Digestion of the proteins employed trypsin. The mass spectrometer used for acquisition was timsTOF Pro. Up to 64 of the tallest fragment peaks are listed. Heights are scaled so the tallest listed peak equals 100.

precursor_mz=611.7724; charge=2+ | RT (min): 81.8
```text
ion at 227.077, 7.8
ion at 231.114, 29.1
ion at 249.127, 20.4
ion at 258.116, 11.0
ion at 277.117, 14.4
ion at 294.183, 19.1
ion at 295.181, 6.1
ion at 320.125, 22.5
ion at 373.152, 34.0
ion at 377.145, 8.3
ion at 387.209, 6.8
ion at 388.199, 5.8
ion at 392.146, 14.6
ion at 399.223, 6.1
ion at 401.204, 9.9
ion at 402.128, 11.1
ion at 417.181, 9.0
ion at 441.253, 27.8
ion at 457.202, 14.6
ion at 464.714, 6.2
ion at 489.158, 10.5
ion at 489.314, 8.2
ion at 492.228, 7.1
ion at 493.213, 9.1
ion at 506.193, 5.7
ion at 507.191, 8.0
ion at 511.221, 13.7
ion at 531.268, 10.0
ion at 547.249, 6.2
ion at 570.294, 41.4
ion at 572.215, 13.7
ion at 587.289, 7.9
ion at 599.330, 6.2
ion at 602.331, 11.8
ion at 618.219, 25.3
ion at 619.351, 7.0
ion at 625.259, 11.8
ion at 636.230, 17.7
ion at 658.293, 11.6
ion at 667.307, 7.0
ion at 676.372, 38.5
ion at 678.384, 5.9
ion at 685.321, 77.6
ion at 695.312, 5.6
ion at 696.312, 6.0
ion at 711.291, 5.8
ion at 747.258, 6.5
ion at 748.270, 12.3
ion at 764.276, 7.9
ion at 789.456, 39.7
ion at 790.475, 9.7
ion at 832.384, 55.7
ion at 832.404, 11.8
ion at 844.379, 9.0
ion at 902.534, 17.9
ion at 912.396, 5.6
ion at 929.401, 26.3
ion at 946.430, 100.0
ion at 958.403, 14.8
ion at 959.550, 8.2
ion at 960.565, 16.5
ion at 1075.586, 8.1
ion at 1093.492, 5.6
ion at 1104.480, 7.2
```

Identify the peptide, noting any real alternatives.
{"EFNFDEFFK": "99%"}

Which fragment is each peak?
249.127 -> a2; 277.117 -> b2; 294.183 -> y2; 373.152 -> b3-18; 377.145 -> int(NFD); 392.146 -> int(FDE); 441.253 -> y3; 464.714 -> y7-18(2+); 547.249 -> y8(2+); 570.294 -> y4; 636.230 -> b5-17; 667.307 -> y5-18; 685.321 -> y5; 764.276 -> b6-18; 832.384 -> y6; 929.401 -> y7-17; 946.430 -> y7; 1093.492 -> y8

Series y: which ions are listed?
y2, y3, y4, y5, y6, y7 and y8.

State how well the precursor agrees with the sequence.
m/z (calc) = 611.7744; error = -3.3 ppm.